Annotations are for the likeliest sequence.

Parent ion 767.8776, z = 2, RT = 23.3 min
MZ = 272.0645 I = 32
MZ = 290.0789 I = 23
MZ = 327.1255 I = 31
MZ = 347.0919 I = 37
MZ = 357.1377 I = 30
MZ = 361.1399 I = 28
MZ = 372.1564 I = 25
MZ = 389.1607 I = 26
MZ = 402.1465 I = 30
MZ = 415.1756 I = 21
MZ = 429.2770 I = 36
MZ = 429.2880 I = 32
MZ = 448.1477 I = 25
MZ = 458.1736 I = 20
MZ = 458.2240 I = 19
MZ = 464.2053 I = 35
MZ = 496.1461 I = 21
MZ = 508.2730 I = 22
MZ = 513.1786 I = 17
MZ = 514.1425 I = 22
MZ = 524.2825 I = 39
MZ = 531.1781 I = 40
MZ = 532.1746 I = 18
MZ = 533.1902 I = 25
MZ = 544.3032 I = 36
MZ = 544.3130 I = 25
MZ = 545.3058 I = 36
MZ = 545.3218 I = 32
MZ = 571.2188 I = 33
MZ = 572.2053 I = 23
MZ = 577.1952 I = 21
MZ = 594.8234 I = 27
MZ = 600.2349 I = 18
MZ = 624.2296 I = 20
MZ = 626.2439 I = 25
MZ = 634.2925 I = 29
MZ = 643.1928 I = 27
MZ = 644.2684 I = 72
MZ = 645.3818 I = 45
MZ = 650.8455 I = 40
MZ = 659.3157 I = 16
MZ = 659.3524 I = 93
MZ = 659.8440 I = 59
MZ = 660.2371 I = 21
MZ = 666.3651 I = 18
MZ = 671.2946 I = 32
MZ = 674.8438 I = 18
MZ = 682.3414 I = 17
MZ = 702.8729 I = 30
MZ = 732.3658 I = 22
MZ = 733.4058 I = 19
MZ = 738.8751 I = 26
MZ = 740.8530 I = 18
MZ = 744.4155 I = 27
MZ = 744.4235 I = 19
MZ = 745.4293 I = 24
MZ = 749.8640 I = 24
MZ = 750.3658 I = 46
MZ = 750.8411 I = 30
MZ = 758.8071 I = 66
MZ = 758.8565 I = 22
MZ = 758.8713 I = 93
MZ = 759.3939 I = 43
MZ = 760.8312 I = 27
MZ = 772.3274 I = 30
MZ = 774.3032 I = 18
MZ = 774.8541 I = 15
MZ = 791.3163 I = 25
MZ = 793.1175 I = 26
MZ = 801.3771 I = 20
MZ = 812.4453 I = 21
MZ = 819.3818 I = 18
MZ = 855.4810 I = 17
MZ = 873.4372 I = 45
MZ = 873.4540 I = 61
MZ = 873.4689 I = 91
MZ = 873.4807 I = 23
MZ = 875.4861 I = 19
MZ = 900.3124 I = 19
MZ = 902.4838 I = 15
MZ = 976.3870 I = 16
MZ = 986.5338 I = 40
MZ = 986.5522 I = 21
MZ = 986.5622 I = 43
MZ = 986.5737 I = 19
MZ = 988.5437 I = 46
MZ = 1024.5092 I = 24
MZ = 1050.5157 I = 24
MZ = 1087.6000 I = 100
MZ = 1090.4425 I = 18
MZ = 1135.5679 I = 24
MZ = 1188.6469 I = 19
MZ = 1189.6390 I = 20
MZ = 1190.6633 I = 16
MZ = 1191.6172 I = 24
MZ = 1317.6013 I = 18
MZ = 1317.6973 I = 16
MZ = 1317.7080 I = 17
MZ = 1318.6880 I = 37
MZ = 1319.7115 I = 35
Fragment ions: 429.2770 [y4] | 544.3130 [y5 +D] | 744.4235 [y7 +TV] | 873.4689 [y8 +E] | 986.5522 [y9 +I] | 1087.6000 [y10 +T] | 544.3032 [y10^2] | 1188.6469 [y11 +T] | 594.8234 [y11^2] | 1317.6973 [y12 +E] | 659.3524 [y12^2] | 448.1477 [b4] | 791.3163 [b7 +TIE] | 650.8455 [y12-17^2] | 531.1781 [b5-18] | 644.2684 [b6-18] | 758.8713 [p-18^2]
Candidate sequences:
#1 GC(cam)ETTIETVDGPKK (99%)
Matched intensity: 26%
Bonds covered: 8 of 13
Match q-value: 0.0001
Protein: Chaperone protein DnaJ (NEF87_001380, A0ABY6HNV9)
Protein's organism: Candidatus Lokiarchaeum
Neutral mass: 1533.741 Da
Order not shown by the fragments: G1-C2, T8-V9, G11-K14

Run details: Material from Candidatus Lokiarchaeum ossiferum was analysed. Experimental condition: material: formaldehyde-crosslinked cell lysate; treatment: anti-Lokiactin antibody pull-down; extract: immunoprecipitation, on-bead digest. Proteolysis was carried out with trypsin. The instrument was timsTOF HT.